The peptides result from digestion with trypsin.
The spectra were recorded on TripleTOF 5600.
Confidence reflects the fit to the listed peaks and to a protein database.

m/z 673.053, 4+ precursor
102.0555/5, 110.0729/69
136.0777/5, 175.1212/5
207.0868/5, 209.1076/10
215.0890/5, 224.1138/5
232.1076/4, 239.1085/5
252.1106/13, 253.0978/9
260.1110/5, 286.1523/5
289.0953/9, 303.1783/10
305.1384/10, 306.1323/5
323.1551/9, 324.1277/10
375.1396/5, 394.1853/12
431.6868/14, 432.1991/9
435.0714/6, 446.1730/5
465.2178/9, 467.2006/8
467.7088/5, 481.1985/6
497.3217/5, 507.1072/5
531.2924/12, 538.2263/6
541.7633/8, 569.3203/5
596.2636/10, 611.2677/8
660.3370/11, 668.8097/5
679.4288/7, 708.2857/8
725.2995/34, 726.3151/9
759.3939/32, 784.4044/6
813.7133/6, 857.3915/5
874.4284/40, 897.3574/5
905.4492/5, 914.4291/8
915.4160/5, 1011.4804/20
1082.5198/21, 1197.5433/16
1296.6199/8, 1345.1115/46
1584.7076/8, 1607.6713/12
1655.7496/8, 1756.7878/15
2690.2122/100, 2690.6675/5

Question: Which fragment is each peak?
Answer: 175.1212 y1 +R, 303.1783 y3 +GA, 531.2924 y5 +VE, 660.3370 y6 +E, 759.3939 y7 +V, 874.4284 y8 +D, 1011.4804 y9 +H, 1082.5198 y10 +A, 541.7633 y10++, 1197.5433 y11 +D, 1296.6199 y12 +V, 1584.7076 y15 +GAC(cam), 1655.7496 y16 +A, 1756.7878 y17 +T, 914.4291 y18++ +A, 252.1106 b2 +HN, 394.1853 b4 +AA, 465.2178 b5 +A, 596.2636 b6 +M, 725.2995 b7 +E, 431.6868 b8++ +H, 467.2006 b9++ +A, 1607.6713 b16, 286.1523 y3-NH3, 857.3915 y8-NH3, 305.1384 b3-H2O, 708.2857 b7-NH3, 224.1138 a2, 289.0953 internal GAC(cam), 446.1730 internal AC(cam)VD, 102.0555 immonium E, 110.0729 immonium H

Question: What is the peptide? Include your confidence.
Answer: HNAAAMEHATAGAC(cam)VDAHDVEVEGAR - 99%

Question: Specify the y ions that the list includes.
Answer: y1, y3, y5, y6, y7, y8, y9, y10, y11, y12, y15, y16, y17 and y18.